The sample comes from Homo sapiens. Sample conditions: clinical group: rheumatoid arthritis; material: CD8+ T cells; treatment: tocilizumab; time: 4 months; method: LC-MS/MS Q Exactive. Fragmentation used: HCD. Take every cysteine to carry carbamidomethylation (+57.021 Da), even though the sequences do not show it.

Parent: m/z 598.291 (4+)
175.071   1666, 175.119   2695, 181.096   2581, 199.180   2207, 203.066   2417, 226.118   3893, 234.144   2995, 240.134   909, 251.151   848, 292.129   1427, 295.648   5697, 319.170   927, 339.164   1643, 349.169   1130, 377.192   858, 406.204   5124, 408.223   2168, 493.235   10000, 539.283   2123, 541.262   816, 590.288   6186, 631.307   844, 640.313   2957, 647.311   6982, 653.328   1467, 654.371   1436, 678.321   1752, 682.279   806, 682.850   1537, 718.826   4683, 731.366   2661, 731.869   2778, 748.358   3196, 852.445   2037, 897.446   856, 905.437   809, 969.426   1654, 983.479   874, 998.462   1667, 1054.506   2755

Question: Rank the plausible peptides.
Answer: SDGPALHPAHAPQISYTGPSSSGR 99%

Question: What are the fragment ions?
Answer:
493.235	y5
647.311	y7
590.288	y6
295.648	y6^2+
406.204	y4
226.118	PQ internal
748.358	y8
640.313	b13^2+
731.869	b15-18^2+ M+1
1054.506	b11
175.119	y1
731.366	b15-18^2+
203.066	b2
678.321	b7
998.462	y10
175.071	a2
319.170	y3
377.192	PAHA internal
251.151	LH internal
631.307	b13-18^2+
541.262	b6

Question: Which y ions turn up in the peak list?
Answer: y1, y3, y4, y5, y6, y7, y8 and y10.

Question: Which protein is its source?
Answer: Cytoplasmic protein NCK2 (NCK2, O43639), residues 256 to 279.